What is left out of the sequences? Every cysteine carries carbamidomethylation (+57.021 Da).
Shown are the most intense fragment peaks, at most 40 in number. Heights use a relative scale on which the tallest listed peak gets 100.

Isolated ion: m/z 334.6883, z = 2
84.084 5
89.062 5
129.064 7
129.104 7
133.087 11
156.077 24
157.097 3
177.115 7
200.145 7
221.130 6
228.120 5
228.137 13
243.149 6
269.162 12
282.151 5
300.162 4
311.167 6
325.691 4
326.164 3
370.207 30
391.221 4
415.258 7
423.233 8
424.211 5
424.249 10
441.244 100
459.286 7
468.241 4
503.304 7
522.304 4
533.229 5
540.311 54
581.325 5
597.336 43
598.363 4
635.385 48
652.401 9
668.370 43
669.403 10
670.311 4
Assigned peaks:
  129.06 b2
  129.10 int(GV-28)
  156.08 y1
  157.10 int(GV)
  221.13 y4^2
  228.14 b3
  269.16 y2
  370.21 y3
  423.23 y4-18
  441.24 y4
  522.30 y5-18
  540.31 y5
  597.34 y6
  668.37 precursor
Leading candidate: AGVATIH, secure
Chemical formula: C29H49N9O9
Calculated mass: 667.3653 Da
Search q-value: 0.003
Precursor neutral mass: 667.362 Da
Cleavage: one end was not made by the enzyme
Residues whose order the peaks leave open: none

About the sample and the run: Conditions of this sample: organism: Helicobacter pylori. Proteolysis was carried out with trypsin.